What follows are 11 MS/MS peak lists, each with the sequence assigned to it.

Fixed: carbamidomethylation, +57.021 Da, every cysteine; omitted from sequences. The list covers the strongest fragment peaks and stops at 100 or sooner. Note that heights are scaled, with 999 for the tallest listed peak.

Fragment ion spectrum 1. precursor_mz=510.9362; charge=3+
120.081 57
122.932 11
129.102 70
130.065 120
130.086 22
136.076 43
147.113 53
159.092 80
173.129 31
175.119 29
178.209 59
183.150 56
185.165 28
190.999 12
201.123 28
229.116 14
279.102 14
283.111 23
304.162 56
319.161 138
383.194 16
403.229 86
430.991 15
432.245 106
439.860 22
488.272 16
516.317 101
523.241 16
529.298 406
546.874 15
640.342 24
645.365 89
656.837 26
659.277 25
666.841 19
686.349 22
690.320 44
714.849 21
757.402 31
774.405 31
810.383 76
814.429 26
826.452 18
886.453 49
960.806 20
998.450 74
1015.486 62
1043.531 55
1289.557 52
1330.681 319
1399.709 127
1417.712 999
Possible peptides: {"LSMRPTAEELVER": "confident, 99%"}
Fragment annotation:
173.129: a2
175.119: y1
201.123: b2
304.162: y2
403.229: y3
488.272: b4
516.317: y4
645.365: y5
656.837: y11-H2O^2+
757.402: b7
774.405: y6
886.453: b8
998.450: b9-NH3
1015.486: b9
1043.531: y9
1330.681: y11
1399.709: y12-H2O
1417.712: y12

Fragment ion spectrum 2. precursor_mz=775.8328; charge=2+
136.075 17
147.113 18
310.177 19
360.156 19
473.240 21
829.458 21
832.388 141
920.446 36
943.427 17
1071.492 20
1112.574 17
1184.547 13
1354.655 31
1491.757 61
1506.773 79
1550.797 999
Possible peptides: {"NNSM[+15.9949]QQPFDYYK": "fairly confident, 90%"}
Fragment annotation:
136.075: Y immonium
147.113: y1
310.177: y2
473.240: y3
832.388: y6
943.427: y7-NH3
1071.492: y8-NH3

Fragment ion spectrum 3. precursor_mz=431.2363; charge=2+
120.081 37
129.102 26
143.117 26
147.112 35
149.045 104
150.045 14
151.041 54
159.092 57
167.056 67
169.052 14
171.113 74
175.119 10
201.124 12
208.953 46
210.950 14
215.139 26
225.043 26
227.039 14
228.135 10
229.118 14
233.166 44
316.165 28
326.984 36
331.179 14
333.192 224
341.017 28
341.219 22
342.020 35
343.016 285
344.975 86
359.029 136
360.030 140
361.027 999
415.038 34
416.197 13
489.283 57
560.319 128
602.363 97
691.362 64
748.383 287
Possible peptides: {"LGMAGVWK": "confident, 99%"}
Fragment annotation:
129.102: y1-H2O
143.117: a2
147.112: y1
159.092: W immonium
171.113: b2
228.135: int. AGV
316.165: y2-NH3
333.192: y2
489.283: y4
560.319: y5
691.362: y6
748.383: y7

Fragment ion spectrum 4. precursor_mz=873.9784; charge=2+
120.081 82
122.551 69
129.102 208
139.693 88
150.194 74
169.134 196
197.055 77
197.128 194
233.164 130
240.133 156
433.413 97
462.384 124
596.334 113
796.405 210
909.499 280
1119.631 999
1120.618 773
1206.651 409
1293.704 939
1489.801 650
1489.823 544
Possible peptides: {"EKPVSSPILAEGHQVR": "fairly confident, 90%"}
Fragment annotation:
169.134: int. PV-CO
197.128: int. PV
240.133: b2-H2O
596.334: y5
796.405: y7
909.499: y8
1119.631: y10
1206.651: y11
1293.704: y12
1489.823: y14

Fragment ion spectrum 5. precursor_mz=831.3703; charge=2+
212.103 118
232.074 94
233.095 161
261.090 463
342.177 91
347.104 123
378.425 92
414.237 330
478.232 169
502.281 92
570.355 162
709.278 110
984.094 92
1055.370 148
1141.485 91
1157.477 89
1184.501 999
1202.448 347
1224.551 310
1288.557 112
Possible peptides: {"MEIFGGDRYDPSM[+15.9949]K": "fairly confident, 90%"}
Fragment annotation:
233.095: a2
261.090: b2
414.237: y4-CH4SO
478.232: y4
1141.485: y10
1184.501: b10
1288.557: y11

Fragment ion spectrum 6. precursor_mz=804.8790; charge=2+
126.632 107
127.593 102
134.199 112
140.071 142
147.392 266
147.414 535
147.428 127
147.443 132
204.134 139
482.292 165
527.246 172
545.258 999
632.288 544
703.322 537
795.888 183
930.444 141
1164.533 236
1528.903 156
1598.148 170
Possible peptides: {"QTGSASFNLASPEDGK": "fairly confident, 90%"}
Fragment annotation:
204.134: y2
527.246: y5-H2O
545.258: y5
632.288: y6
703.322: y7
795.888: prec-H2O^2+
930.444: y9
1164.533: y11

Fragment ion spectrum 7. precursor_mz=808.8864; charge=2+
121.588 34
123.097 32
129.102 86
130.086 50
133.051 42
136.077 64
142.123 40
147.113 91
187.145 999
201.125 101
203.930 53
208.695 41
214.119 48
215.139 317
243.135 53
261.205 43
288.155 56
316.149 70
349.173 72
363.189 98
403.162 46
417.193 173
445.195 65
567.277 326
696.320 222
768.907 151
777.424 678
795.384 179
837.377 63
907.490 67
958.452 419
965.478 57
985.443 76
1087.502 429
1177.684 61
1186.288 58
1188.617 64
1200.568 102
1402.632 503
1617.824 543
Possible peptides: {"TLSDIEYVEGFSEK": "confident, 99%"}
Fragment annotation:
129.102: y1-H2O
130.086: y1-NH3
136.077: Y immonium
147.113: y1
187.145: a2
201.125: int. LS
215.139: b2
243.135: int. IE
316.149: int. LSD
363.189: y3
417.193: b4
445.195: int. SDIE
567.277: y5
696.320: y6
795.384: y7
958.452: y8
1087.502: y9
1200.568: y10
1402.632: y12

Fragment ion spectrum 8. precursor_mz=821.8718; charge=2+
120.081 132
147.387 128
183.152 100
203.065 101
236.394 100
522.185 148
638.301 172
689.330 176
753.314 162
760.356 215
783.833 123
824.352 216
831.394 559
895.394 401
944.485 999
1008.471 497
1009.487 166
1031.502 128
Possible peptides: {"SDFDGILAADGTTM[+15.9949]GR": "fairly confident, 90%"}
Fragment annotation:
120.081: F immonium
203.065: b2
522.185: b5
638.301: y6
753.314: y7
760.356: y8-CH4SO
824.352: y8
831.394: y9-CH4SO
895.394: y9
1008.471: y10

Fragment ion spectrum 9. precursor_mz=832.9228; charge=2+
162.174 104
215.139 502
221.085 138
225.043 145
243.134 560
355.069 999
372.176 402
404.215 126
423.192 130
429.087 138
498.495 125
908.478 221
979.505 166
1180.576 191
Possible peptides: {"LEELNSALDYLEQK": "fairly confident, 90%"}
Fragment annotation:
215.139: a2
243.134: b2
372.176: b3
404.215: y3
908.478: y7
979.505: y8
1180.576: y10

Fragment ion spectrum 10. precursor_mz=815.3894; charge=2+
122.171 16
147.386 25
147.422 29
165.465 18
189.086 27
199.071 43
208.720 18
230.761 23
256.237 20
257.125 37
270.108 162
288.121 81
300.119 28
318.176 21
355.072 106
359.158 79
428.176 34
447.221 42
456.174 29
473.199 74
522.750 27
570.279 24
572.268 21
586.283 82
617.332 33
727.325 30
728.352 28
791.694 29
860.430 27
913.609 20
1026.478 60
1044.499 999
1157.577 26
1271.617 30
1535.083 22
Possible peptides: {"DTAANIPSDQGIEGNK": "fairly confident, 90%"}
Fragment annotation:
189.086: a2
199.071: b2-H2O
257.125: int. AAN
270.108: b3-H2O
288.121: b3
300.119: int. PSD
318.176: y3
359.158: b4
428.176: int. PSDQ
447.221: y4
456.174: b5-NH3
473.199: b5
522.750: y10^2+
570.279: y11-H2O^2+
586.283: b6
617.332: y6
728.352: y7-NH3
1026.478: y10-H2O
1044.499: y10
1157.577: y11
1271.617: y12

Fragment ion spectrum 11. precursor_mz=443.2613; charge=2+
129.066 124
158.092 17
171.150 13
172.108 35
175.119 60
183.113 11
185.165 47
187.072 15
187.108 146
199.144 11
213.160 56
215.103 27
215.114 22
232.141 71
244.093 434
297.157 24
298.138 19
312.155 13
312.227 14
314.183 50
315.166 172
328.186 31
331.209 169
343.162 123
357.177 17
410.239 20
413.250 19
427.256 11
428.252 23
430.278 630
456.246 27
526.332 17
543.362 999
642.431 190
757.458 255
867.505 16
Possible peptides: {"GADVIVVGR": "confident, 99%"}
Fragment annotation:
129.066: b2
158.092: y1-NH3
171.150: int. VV-CO
175.119: y1
185.165: int. VI-CO
187.072: int. AD
187.108: int. DV-CO
199.144: int. VV
213.160: int. VI
215.103: int. DV
215.114: y2-NH3
232.141: y2
244.093: b3
312.227: int. VIV
314.183: y3-NH3
315.166: a4
328.186: int. DVI
331.209: y3
343.162: b4
413.250: y4-NH3
427.256: int. DVIV
428.252: a5
430.278: y4
456.246: b5
526.332: y5-NH3
543.362: y5
642.431: y6
757.458: y7

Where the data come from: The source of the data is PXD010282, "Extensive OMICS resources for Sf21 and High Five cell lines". The study's record names Spodoptera frugiperda and Trichoplusia ni. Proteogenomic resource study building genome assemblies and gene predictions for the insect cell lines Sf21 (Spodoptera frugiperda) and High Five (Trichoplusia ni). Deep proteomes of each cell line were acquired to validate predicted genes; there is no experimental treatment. Peptides were generated by digestion with trypsin. Fragment m/z values are singly charged equivalents where a charge could be assigned, and as recorded otherwise.